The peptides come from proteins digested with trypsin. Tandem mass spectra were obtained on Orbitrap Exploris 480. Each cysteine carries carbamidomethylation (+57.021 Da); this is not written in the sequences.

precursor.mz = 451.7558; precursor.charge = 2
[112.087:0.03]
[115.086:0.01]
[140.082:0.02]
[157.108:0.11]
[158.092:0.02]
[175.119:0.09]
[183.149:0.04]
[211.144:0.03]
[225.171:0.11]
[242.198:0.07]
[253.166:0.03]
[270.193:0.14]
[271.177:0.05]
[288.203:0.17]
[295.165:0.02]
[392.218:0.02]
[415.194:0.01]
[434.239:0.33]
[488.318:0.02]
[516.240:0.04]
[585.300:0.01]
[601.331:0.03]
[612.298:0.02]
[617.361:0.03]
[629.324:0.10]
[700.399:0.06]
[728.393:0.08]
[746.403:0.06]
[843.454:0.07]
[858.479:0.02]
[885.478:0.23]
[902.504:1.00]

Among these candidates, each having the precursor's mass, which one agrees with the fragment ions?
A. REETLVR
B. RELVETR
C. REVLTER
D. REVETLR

A, REETLVR.

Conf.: 0.99
Ion assignments: 112.087: immonium R-NH3, 157.108: y_1-H2O, 158.092: y_1-NH3, 175.119: y_1, 415.194: b_3, 488.318: y_4, 516.240: b_4, 601.331: a_5, 612.298: b_5-NH3, 617.361: y_5, 629.324: b_5, 700.399: a_6, 728.393: b_6, 746.403: y_6, 902.504: precursor